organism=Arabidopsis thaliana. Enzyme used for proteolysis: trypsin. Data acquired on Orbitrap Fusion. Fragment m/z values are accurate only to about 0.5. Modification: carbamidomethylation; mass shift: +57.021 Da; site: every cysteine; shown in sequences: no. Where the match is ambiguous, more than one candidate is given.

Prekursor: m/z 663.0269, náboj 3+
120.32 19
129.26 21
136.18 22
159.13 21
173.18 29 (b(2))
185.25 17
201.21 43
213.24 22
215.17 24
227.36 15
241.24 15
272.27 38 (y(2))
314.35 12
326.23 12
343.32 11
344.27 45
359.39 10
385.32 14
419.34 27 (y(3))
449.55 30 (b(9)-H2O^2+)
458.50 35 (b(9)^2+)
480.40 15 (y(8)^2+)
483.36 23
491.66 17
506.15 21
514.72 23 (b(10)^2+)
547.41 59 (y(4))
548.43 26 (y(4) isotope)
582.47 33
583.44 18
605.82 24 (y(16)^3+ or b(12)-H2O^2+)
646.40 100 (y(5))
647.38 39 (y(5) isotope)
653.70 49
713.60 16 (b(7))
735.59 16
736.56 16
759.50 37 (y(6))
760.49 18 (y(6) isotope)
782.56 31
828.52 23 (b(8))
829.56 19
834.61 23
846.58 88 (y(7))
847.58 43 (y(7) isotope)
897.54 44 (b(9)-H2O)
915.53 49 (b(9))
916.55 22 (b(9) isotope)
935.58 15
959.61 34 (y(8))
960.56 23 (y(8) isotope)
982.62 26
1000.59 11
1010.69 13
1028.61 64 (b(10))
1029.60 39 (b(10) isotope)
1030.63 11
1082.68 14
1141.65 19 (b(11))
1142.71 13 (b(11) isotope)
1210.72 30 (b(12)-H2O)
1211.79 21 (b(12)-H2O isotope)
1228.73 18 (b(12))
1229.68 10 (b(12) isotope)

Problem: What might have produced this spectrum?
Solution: ATRLDGVDSLLSIVQM(+15.99)PR
Confidence: very high, 99%

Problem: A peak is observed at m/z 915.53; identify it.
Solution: Ion: b(9). m/z: 915.53. Corresponds to the first 9 residues (ATRLDGVDS), charge 1+.

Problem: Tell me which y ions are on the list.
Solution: y2, y3, y4, y5, y6, y7 and y8.

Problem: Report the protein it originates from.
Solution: phosphoribosylaminoimidazole carboxylase (At2g37690, O80937), residues 565 to 582 (shared; other genes: 6).

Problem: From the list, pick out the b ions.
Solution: b2, b7, b8, b9, b10, b11 and b12.